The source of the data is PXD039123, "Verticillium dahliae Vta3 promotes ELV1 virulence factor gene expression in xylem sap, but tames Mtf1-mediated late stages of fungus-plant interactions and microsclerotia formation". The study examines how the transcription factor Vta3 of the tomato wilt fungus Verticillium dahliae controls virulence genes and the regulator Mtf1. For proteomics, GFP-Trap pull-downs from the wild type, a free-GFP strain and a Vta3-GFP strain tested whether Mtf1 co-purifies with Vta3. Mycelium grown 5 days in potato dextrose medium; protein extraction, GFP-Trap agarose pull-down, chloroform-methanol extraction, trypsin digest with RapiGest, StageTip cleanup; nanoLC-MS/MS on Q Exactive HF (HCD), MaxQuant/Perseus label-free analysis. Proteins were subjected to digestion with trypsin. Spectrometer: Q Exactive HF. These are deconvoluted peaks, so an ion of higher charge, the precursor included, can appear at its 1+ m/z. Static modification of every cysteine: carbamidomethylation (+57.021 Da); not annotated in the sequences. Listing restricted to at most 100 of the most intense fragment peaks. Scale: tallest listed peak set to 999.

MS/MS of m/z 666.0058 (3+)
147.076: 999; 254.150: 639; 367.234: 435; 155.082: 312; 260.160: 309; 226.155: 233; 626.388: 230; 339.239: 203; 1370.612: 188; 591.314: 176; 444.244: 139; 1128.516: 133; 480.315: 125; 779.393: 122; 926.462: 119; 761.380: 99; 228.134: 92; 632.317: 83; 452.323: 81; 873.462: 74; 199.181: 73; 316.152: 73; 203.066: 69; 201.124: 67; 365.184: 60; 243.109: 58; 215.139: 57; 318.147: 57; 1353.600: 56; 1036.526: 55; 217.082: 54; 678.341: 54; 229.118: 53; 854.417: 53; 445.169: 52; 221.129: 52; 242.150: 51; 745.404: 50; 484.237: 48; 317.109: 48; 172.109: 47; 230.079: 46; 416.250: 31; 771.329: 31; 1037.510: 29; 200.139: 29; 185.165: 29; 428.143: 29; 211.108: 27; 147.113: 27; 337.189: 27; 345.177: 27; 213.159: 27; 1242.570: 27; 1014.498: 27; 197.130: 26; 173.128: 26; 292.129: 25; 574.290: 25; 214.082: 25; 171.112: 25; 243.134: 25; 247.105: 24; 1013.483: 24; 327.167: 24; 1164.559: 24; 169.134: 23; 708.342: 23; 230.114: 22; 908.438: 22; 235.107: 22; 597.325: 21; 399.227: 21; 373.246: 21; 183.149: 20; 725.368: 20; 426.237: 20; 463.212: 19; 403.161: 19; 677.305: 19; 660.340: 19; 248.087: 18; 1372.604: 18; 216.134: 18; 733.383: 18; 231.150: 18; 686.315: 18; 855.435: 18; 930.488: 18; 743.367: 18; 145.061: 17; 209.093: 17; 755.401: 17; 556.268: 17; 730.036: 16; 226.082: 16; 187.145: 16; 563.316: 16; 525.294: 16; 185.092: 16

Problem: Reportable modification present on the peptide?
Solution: None.

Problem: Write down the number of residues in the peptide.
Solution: The peptide is 18 residues long.

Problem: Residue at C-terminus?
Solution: The residue is glutamine (Q).

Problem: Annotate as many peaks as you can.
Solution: 147.076 (y(1)) | 260.160 (y(2)) | 373.246 (y(3)) | 626.388 (y(6)) | 216.134 (b(2)) | 345.177 (b(3)) | 444.244 (b(4)) | 591.314 (b(5)) | 678.341 (b(6)) | 779.393 (b(7)) | 926.462 (b(8)) | 1013.483 (b(9)) | 1128.516 (b(10)) | 1242.570 (b(11)) | 1370.612 (b(12)) | 242.150 (y(2)-H2O) | 243.134 (y(2)-NH3) | 327.167 (b(3)-H2O) | 426.237 (b(4)-H2O) | 574.290 (b(5)-NH3) | 761.380 (b(7)-H2O) | 908.438 (b(8)-H2O) | 1353.600 (b(12)-NH3) | 677.305 (b(12)-NH3++) | 416.250 (a(4)) | 563.316 (a(5)) | 660.340 (precursor-NH3+++) | 254.150 (internal-PGV) | 316.152 (internal-SEV) | 317.109 (internal-SDN) | 367.234 (internal-PGVL) | 445.169 (internal-SDNQ) | 480.315 (internal-PGVLI)

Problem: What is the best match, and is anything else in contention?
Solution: KSEVFSTFSDNQPGVLIQ - 99%

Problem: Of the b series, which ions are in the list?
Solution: b2, b3, b4, b5, b6, b7, b8, b9, b10, b11 and b12.